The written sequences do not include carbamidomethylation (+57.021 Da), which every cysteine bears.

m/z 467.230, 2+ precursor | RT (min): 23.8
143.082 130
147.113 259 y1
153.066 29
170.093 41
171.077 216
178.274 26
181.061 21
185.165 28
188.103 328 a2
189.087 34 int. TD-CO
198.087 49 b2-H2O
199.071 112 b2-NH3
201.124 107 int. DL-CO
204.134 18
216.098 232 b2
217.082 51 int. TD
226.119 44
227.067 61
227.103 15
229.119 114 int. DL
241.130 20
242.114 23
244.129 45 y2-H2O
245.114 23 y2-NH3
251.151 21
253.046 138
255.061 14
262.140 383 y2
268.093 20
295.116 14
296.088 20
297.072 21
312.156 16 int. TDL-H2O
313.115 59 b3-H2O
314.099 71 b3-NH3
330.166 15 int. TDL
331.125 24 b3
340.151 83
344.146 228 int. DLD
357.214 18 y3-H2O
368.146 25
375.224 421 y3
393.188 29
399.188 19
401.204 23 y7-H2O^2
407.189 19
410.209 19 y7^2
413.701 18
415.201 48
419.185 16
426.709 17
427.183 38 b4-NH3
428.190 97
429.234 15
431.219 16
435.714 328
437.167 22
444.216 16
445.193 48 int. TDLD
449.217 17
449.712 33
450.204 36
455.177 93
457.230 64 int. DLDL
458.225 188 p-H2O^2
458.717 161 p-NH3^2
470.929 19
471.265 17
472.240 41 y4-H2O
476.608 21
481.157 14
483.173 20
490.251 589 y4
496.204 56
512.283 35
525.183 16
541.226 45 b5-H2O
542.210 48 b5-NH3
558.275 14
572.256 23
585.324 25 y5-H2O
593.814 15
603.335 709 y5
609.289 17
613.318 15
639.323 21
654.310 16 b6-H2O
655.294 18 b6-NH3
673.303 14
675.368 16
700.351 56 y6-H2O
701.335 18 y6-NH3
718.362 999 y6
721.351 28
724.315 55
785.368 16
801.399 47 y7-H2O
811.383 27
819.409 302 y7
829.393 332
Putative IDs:
* NTDLDLDK (0.50)
* NTDIDLDK (0.50)
The sequence fits with Ile and with Leu.
Precursor neutral mass: 932.445 Da

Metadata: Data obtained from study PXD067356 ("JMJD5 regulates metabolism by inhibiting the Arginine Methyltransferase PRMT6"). Organisms in this study: Homo sapiens and Mus musculus. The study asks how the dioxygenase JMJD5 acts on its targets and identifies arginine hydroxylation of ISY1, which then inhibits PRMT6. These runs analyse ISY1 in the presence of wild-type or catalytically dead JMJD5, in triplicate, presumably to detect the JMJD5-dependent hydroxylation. Experimental condition: genotype: JMJD5 wild type. The digestion used trypsin. Instrument: Orbitrap Fusion Lumos, HCD.